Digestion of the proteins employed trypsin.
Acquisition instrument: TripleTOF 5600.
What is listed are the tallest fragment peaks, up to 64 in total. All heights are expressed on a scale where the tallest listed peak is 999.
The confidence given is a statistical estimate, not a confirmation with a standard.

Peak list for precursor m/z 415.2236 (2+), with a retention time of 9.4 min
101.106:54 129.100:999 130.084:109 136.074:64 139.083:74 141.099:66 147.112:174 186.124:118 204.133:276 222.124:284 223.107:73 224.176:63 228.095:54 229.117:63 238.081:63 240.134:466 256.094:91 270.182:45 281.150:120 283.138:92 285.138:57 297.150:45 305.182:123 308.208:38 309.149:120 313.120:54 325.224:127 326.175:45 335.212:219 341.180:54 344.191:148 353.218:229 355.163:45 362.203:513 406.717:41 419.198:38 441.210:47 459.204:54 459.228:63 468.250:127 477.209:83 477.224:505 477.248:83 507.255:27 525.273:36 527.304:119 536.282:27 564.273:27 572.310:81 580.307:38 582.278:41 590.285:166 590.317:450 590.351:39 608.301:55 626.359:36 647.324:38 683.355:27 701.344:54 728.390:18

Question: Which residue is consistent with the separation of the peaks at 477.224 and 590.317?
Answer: That is a gap of 113.093, so it matches leucine or isoleucine (L/I) (residue mass 113.084).

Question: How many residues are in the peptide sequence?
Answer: Residues: 8.

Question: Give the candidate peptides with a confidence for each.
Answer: (-17.03)-QKIDGTGK - 99%

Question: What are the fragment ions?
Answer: 362.203: y4, 477.224: y5, 240.134: b2, 590.317: y6, 222.124: b2-H2O, 204.133: y2, 353.218: b3, 335.212: b3-H2O, 147.112: y1, 344.191: y4-H2O, 325.224: a3, 468.250: b4, 305.182: y3, 186.124: y2-H2O, 572.310: y6-H2O, 223.107: b2-NH3, 229.117: int. ID, 459.228: y5-H2O, 608.301: b6-H2O, 101.106: Imm-K, 406.717: parent-NH3^2, 525.273: b5, 507.255: b5-H2O

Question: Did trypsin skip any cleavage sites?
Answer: The sequence shows 1: after K2.

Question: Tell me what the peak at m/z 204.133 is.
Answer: m/z 204.133: y2, the last 2 residues (GK), charge 1+.